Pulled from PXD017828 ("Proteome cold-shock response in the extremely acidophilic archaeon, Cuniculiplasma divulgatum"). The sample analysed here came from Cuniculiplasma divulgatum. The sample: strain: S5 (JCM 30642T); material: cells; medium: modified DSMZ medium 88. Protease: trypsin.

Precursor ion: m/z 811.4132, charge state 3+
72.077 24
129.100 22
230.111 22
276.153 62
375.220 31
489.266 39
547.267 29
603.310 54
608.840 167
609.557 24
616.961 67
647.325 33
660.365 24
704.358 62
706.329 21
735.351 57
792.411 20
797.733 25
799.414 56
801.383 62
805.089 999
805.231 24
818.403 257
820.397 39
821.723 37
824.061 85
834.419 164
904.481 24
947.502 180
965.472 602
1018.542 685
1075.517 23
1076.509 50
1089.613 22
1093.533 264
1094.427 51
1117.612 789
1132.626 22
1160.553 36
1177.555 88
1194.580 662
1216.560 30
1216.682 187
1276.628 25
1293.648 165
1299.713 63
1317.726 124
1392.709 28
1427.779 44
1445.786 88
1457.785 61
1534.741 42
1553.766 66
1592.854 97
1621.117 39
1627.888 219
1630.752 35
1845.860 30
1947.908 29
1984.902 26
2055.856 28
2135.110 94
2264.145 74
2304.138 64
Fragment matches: no ion series assigned
Ranked matches: no confident match